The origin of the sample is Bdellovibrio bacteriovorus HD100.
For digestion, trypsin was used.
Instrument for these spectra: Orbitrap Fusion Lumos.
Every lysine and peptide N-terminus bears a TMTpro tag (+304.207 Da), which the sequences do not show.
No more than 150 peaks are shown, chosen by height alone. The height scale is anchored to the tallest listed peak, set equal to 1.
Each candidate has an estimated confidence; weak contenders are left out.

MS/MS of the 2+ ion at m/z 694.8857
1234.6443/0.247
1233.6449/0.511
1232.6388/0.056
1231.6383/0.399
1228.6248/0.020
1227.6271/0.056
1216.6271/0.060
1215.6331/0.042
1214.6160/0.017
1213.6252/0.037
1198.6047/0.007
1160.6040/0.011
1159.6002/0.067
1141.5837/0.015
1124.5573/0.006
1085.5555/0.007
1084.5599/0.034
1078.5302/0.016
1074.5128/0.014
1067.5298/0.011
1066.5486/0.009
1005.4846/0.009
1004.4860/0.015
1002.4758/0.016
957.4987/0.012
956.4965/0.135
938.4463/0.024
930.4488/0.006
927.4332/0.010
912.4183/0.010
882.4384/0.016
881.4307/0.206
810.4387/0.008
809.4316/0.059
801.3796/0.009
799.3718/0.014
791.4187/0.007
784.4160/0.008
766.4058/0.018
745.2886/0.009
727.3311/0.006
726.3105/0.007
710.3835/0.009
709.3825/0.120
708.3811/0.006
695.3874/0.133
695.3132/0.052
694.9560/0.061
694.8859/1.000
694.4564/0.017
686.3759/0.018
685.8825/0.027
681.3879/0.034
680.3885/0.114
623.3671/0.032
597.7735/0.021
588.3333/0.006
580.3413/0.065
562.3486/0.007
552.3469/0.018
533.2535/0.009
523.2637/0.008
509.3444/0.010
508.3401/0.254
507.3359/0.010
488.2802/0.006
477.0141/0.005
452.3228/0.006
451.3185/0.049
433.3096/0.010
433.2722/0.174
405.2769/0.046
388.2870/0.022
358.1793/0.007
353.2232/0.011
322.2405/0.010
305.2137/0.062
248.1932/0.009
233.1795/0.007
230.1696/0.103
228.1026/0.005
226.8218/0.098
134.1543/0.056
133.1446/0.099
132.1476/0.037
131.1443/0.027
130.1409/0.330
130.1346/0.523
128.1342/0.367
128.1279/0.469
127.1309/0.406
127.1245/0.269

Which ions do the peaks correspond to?
127.1245 is tag reporter; 127.1309 is tag reporter; 128.1279 is tag reporter; 128.1342 is tag reporter; 130.1346 is tag reporter; 130.1409 is tag reporter; 131.1443 is tag reporter; 132.1476 is tag reporter; 133.1446 is tag reporter; 134.1543 is tag reporter; 305.2137 is cleaved tag; 405.2769 is a1; 433.2722 is b1; 433.3096 is y1-H2O; 451.3185 is y1; 452.3228 is y1 13C; 508.3401 is y2; 509.3444 is y2 13C; 552.3469 is a2; 580.3413 is b2; 623.3671 is y3; 680.3885 is y4; 681.3879 is y4 13C; 685.8825 is prec-H2O^2; 686.3759 is prec-NH3^2; 694.8859 is prec^2; 695.3874 is prec^2 13C; 709.3825 is b3; 710.3835 is b3 13C; 766.4058 is b4; 791.4187 is y5-H2O; 809.4316 is y5; 810.4387 is y5 13C; 881.4307 is b5; 882.4384 is b5 13C; 938.4463 is b6; 956.4965 is y6; 957.4987 is y6 13C

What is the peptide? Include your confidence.
QFEGDGK, probability 0.99